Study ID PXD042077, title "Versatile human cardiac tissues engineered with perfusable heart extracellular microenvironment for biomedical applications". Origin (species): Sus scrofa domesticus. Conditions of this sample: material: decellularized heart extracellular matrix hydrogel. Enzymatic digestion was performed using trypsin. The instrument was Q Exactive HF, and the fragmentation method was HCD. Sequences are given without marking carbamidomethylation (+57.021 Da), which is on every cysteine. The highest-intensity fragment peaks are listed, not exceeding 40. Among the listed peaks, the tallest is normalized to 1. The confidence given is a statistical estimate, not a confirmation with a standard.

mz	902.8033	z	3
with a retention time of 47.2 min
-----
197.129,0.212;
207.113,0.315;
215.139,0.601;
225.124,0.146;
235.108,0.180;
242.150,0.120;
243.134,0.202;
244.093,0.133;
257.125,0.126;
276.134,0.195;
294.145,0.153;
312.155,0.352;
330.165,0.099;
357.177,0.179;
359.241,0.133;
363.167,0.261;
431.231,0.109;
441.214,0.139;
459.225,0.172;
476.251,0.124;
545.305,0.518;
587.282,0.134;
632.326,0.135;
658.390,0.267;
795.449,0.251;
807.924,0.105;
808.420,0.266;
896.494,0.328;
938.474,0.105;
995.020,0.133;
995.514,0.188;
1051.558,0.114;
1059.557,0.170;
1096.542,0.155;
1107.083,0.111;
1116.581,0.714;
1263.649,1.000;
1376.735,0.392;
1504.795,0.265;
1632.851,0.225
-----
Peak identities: 207.113 internal SF-CO | 215.139 a2 | 225.124 b2-H2O | 235.108 internal SF | 242.150 internal QI | 243.134 b2 | 244.093 internal EN | 257.125 internal QQ | 276.134 internal FQ | 312.155 b3-H2O | 330.165 b3 | 357.177 internal IEN | 359.241 y3 | 363.167 internal SFQ | 459.225 b4-H2O | 476.251 internal ISFQ | 545.305 y5 | 587.282 b5-H2O | 632.326 y11++ | 658.390 y6 | 795.449 y7 | 807.924 y14-H2O++ | 808.420 y14-NH3++ | 896.494 y8 | 995.020 y17++ | 995.514 y17++ isotope | 1051.558 y18++ | 1059.557 y9 | 1107.083 y19-NH3++ | 1116.581 y10 | 1263.649 y11 | 1376.735 y12 | 1504.795 y13 | 1632.851 y14
Sequences that fit:
  EISFQIENIQQIFGYTHIGEALR (confidence 0.99)
Modified residues: none
Chemical formula: C123H188N32O37
Calculated mass: 2705.3813 Da
Mass error: +2.5 ppm
Share of listed intensity explained: 91%
Backbone bonds with an ion: 15 of 22
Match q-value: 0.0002
Order taken from the database: E1-I2, F4-Q5, E7-I9, G19-E20, A21-R23